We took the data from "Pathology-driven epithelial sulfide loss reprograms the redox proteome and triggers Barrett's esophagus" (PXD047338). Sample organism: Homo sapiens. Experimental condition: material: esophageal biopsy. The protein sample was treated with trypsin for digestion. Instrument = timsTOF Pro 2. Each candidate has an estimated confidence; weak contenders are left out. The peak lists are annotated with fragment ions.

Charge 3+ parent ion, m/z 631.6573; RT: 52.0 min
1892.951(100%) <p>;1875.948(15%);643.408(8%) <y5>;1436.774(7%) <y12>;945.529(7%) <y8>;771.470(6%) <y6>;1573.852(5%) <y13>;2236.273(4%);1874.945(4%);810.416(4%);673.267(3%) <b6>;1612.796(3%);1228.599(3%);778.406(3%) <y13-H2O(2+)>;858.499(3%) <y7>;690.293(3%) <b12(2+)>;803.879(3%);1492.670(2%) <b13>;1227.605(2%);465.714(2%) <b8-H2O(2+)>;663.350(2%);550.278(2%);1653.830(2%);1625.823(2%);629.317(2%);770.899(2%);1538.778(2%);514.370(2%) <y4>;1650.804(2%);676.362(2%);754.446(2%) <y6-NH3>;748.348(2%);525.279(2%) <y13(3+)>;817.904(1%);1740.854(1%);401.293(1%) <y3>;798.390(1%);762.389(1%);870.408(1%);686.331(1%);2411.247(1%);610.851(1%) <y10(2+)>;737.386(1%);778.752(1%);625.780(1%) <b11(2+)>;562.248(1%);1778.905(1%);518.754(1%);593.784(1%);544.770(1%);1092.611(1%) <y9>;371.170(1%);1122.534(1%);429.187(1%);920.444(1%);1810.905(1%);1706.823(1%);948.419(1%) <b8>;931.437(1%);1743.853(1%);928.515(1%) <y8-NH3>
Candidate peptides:
- [Gln->pyro-Glu]-QAHHTDKFSSQELILR | 0.99
Calculated mass: 1891.9541 Da
Backbone bonds with an ion: 10 of 15
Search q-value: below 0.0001
Observed mass: 1891.950 Da